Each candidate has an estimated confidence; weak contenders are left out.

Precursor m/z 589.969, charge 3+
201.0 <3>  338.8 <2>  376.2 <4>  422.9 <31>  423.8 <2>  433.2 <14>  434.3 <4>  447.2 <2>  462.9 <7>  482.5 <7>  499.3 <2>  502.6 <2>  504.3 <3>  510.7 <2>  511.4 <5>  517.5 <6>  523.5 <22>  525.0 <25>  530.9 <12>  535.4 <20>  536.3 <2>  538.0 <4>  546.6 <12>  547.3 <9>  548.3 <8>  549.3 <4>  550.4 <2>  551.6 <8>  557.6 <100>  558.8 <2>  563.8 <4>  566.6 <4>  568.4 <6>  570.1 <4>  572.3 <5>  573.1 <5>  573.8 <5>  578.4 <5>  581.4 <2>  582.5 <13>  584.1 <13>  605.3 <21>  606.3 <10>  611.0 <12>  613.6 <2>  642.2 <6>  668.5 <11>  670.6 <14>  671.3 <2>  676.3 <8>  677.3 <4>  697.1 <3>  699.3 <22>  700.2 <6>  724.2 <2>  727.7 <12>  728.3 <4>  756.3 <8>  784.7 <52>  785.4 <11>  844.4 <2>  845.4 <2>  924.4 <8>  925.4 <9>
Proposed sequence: AEGGGGGGRPGAPAAGDGK(tmt)
Estimated confidence: very strong
Mods: a TMT 6/10/11-plex tag on K19 | Theoretical neutral mass: 1766.8863 Da | Matched intensity: 52% | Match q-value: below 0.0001 | Source protein: Heterogeneous nuclear ribonucleoprotein U (HNRNPU, Q00839) | Precursor neutral mass: 1766.885 Da | Order not fixed by the main ion series: A1-E2, G7-R9, P10-A12
Peak annotations: y(17)++ at 784.7, y(7)++ at 422.9, y(17)+++ at 523.5, b(9) at 699.3, y(4) at 605.3, y(10)++ at 535.4, y(2) at 433.2, y(13)++ at 670.6, b(15)++ at 582.5, precursor-H2O+++ at 584.1, b(14)++ at 546.6, y(15)++ at 727.7, b(16)++ at 611.0, b(17)++ at 668.5, y(4) M+1 at 606.3, y(5) at 676.3, b(12) at 924.4, b(9) M+1 at 700.2, b(13)++ at 511.4, y(1) at 376.2, y(5) M+1 at 677.3, y(2) M+1 at 434.3, b(2) at 201.0, y(7) at 844.4

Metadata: Source organism: Homo sapiens. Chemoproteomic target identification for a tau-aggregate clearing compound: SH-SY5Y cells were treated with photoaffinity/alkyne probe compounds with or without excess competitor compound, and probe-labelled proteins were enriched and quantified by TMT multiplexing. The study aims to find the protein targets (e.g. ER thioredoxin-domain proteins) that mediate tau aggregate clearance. Sample details: strain: SH-SY5Y; material: cell lysate; extract: streptavidin enrichment of probe-labelled proteins. Protein digestion was performed with trypsin. The mass spectrometer used was Orbitrap Fusion Lumos, with CID as the fragmentation method. Expect fragment mass errors of up to 0.5 m/z.